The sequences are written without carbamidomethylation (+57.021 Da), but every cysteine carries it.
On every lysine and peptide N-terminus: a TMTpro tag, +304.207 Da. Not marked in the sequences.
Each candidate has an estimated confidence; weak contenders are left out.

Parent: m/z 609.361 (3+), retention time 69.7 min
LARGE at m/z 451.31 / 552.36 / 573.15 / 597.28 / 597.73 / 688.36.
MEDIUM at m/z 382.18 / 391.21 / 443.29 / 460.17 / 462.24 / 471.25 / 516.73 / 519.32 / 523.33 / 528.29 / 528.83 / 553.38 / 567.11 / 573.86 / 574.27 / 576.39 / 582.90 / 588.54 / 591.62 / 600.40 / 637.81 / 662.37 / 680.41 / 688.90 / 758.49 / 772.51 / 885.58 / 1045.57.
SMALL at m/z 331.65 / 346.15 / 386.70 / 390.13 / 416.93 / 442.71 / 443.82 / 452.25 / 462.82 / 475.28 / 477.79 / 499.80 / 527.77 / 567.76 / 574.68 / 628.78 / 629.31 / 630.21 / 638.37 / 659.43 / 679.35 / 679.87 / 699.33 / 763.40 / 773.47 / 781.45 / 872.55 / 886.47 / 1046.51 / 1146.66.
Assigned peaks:
  451.31 y1
  552.36 y2
  680.41 y3
  781.45 y4
  391.21 y4^2+
  471.25 y5^2+
  528.29 y6^2+
  475.28 b2
  576.39 b3
  772.51 b5
  386.70 b5^2+
  885.58 b6
  443.29 b6^2+
  1045.57 b7
  523.33 b7^2+
  1146.66 b8
  573.86 b8^2+
  637.81 b9^2+
  688.36 b10^2+
  662.37 y3-H2O
  763.40 y4-H2O
  462.24 y5-H2O^2+
  679.35 b10-H2O^2+
  452.25 y1 iso1
  553.38 y2 iso1
  773.47 b5 iso1
  886.47 b6 iso1
  1046.51 b7 iso1
Plausible peptides:
1. GLTPVLCTQTK (prob. 99%)
Modified residues: only the fixed ones | Formula: C68[13C]14H142N16[15N]4O23S | Theoretical neutral mass: 1825.0629 Da | Bonds covered: 8 of 10 | Stretches of unproven order: G1-L2, P4-V5

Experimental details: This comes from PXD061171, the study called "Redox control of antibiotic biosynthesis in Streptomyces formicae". Organism(s): Streptomyces formicae. Recorded for this sample: material: whole-cell biomass; medium: SFM agar; time: 5 days growth. The enzyme used for digestion was trypsin. Fragmentation: CID; instrument: Orbitrap Eclipse. The fragment scans are low resolution (about ±0.5 m/z).